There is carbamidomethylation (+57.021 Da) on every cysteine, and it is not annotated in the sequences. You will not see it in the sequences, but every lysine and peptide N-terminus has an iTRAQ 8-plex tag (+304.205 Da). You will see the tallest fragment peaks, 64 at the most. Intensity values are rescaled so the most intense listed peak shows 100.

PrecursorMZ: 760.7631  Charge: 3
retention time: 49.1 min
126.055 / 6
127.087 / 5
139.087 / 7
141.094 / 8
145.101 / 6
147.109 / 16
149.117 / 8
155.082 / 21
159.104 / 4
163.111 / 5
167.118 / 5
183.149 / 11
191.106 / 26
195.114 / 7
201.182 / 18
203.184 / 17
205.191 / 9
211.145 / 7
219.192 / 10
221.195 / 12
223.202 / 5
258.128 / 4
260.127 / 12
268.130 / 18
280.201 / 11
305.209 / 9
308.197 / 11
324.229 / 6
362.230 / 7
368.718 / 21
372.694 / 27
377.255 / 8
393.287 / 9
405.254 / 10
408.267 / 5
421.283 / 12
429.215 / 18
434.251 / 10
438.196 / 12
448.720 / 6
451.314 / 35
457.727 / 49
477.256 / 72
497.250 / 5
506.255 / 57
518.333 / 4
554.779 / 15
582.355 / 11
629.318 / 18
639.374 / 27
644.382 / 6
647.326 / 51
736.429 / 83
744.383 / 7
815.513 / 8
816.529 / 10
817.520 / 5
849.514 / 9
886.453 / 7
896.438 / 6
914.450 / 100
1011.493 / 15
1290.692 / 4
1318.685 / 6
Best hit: GDP(ox)GPP(ox)GPPPIILPGMK
ID confidence: 0.75
Next best: something else (confidence 0.25)
Measured neutral mass: 2279.267 Da
Fragment ions:
127.087,int(GP-CO)
155.082,int(GP)
268.130,int(P(ox)GP)
305.209,whole tag
308.197,int(PPI)
362.230,b(1)
368.718,y(4) 2+
438.196,int(P(ox)GPP(ox)G)
451.314,y(1)
477.256,b(2)
518.333,int(PPPII)
582.355,y(2)
629.318,b(4)-H2O
639.374,y(3)
647.326,b(4)
736.429,y(4)
744.383,b(5)
849.514,y(5)
886.453,a(7)
896.438,b(7)-H2O
914.450,b(7)
1011.493,b(8)
1290.692,a(11)
1318.685,b(11)

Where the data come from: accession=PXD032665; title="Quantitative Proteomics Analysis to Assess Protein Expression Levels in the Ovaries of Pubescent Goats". The sample is from Capra hircus. Conditions of this sample: strain: Anhui white goat; material: ovary; itraq mix: prepubertal and pubertal ovaries. Protease used: trypsin. Acquired on Q Exactive HF.